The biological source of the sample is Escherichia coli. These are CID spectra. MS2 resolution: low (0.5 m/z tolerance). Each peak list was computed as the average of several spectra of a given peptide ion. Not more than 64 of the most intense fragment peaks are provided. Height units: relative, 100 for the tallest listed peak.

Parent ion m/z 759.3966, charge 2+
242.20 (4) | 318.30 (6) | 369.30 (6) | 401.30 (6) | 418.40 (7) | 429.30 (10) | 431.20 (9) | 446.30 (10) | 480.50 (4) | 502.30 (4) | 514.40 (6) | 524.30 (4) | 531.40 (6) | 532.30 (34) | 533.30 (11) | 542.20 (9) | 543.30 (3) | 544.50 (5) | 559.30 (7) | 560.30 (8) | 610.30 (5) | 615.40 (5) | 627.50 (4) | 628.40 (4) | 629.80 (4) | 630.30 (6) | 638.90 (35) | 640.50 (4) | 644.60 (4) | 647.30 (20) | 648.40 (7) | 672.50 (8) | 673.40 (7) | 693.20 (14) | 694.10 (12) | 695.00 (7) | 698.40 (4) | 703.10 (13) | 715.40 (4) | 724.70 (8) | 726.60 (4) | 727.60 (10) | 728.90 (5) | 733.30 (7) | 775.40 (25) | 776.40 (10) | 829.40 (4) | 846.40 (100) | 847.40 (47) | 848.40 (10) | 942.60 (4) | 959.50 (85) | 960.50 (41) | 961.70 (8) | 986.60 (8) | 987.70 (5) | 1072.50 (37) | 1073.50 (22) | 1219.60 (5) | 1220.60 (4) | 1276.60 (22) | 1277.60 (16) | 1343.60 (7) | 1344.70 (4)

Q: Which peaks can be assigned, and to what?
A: 242.20 = b2, 369.30 = y3, 418.40 = a4, 429.30 = b4-NH3, 446.30 = b4, 480.50 = y8++, 531.40 = a5, 532.30 = y4, 533.30 = y4 iso1, 542.20 = b5-NH3, 543.30 = b5-NH3 iso1, 559.30 = b5, 610.30 = y10++, 630.30 = y5-NH3, 638.90 = y11++, 647.30 = y5, 648.40 = y5 iso1, 672.50 = b6, 703.10 = y12++, 775.40 = y6, 776.40 = y6 iso1, 829.40 = y7-NH3, 846.40 = y7, 847.40 = y7 iso1, 959.50 = y8, 960.50 = y8 iso1, 986.60 = b9, 987.70 = b9 iso1, 1072.50 = y9, 1073.50 = y9 iso1, 1219.60 = y10, 1220.60 = y10 iso1, 1276.60 = y11, 1277.60 = y11 iso1, 1343.60 = b12, 1344.70 = b12 iso1

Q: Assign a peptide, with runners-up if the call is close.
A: LQGFIIAQDYGHR
How sure: near certain
Other contenders: none

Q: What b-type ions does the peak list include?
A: b2, b4, b5, b6, b9 and b12.

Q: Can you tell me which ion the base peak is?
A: m/z 846.40 is due to y7, that is, the last 7 residues (AQDYGHR), charge 1+.

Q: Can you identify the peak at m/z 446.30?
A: The peak at m/z 446.30 is the ion b4, which here means the first 4 residues (LQGF), charge 1+.

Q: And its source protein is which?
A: NADPH-dependent curcumin reductase (curA, P76113), residues 279 to 291.